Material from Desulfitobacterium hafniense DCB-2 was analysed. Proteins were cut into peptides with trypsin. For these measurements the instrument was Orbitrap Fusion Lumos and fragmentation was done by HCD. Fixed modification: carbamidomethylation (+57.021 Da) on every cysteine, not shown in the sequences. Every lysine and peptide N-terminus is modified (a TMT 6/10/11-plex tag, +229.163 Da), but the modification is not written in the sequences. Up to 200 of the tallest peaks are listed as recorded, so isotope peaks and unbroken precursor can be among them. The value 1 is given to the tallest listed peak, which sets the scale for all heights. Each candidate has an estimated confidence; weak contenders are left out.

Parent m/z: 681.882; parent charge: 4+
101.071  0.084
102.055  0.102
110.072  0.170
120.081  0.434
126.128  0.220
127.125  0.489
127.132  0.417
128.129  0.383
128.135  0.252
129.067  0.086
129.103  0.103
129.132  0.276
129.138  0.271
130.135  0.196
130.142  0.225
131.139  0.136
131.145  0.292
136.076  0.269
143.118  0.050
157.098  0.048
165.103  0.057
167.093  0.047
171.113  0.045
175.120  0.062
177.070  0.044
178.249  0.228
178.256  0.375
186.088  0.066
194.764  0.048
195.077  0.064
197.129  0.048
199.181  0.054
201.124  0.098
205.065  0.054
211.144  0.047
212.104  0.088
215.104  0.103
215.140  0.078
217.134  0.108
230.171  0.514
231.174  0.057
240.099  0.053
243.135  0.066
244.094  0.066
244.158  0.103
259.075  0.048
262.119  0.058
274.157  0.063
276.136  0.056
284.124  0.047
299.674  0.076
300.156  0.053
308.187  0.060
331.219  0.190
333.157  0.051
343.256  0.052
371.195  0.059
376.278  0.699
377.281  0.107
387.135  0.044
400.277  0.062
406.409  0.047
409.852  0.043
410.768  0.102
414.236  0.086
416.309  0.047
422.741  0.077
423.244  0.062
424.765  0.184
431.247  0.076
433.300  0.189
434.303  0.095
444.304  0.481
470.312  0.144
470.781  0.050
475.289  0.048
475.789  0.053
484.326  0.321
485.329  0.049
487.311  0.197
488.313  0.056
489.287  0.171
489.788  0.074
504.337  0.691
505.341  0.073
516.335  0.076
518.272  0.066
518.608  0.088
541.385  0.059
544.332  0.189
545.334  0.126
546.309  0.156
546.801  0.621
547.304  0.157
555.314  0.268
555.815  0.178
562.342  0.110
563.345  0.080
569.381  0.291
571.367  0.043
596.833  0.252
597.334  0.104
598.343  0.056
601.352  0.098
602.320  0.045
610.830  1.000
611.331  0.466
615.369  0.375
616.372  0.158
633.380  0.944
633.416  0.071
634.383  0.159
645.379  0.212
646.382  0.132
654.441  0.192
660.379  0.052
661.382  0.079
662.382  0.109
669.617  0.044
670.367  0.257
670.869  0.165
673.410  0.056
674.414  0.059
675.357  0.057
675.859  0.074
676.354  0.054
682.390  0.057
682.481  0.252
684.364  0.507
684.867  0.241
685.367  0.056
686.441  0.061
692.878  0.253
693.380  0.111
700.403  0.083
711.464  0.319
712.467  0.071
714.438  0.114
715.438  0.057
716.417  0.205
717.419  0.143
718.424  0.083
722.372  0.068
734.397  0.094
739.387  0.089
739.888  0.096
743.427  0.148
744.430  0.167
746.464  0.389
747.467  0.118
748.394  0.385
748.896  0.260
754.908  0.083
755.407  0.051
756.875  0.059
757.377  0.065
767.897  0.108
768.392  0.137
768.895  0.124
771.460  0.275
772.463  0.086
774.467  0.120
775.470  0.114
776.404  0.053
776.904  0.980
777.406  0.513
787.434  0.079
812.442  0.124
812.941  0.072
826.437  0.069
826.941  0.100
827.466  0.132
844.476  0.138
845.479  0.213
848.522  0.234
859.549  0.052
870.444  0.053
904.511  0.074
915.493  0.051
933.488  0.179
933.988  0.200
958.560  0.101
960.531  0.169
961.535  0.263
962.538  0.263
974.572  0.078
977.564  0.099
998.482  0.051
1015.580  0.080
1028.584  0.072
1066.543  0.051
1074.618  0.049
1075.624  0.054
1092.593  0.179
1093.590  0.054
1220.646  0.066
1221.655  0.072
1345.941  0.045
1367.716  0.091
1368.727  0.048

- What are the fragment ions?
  {"610.830": "b9^2+", "776.904": "b12^2+", "633.380": "y3", "376.278": "y1", "504.337": "y2", "546.801": "b8^2+", "230.171": "intact tag", "777.406": "b12^2+ isotope", "684.364": "b10^2+", "127.125": "tag reporter", "444.304": "b2", "611.331": "b9^2+ isotope", "120.081": "Imm-F", "127.132": "tag reporter", "746.464": "y4", "748.394": "b11^2+", "128.129": "tag reporter", "615.369": "y9^2+", "711.464": "b5", "131.145": "tag reporter", "129.132": "tag reporter", "129.138": "tag reporter", "748.896": "b11^2+ isotope", "128.135": "tag reporter", "684.867": "b10^2+ isotope", "848.522": "b6", "130.142": "tag reporter", "126.128": "tag reporter", "933.988": "b15^2+ isotope", "487.311": "y2-NH3", "130.135": "tag reporter", "654.441": "b4", "331.219": "b1", "424.765": "b6^2+", "933.488": "b15^2+", "1092.593": "b8", "489.287": "b7^2+", "110.072": "Imm-H", "634.383": "y3 isotope", "547.304": "b8^2+ isotope", "768.392": "b12-NH3^2+", "131.139": "tag reporter", "768.895": "b12-NH3^2+ isotope", "747.467": "y4 isotope", "767.897": "b12-H2O^2+", "377.281": "y1 isotope", "129.103": "internal-GV-CO", "244.158": "y2-NH3^2+", "215.104": "internal-VD", "102.055": "Imm-E", "826.941": "b13^2+ isotope", "977.564": "b7", "739.888": "b11-NH3^2+", "1367.716": "b10", "739.387": "b11-H2O^2+", "101.071": "Imm-Q", "215.140": "internal-IE-CO", "974.572": "y6", "489.788": "b7^2+ isotope", "675.859": "b10-H2O^2+ isotope", "505.341": "y2 isotope", "1221.655": "b9 isotope", "712.467": "b5 isotope", "826.437": "b13^2+", "244.094": "internal-DQ", "243.135": "internal-IE", "186.088": "internal-QG", "1220.646": "b9", "308.187": "y3-H2O^2+", "371.195": "internal-IEQ", "675.357": "b10-H2O^2+", "231.174": "intact tag isotope", "488.313": "y2-NH3 isotope", "685.367": "b10^2+ 2nd isotope", "276.136": "internal-QF", "676.354": "b10-H2O^2+ 2nd isotope", "1093.590": "b8 isotope", "859.549": "y5", "333.157": "internal-FQG", "143.118": "internal-IG-CO", "157.098": "internal-GV", "1368.727": "b10 isotope", "211.144": "internal-LP", "416.309": "a2", "602.320": "b9-NH3^2+", "171.113": "internal-IG"}

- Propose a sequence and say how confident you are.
  TLPIGHEDQFQGVVDIIEQK
Match probability: 0.99

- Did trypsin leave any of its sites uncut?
  None.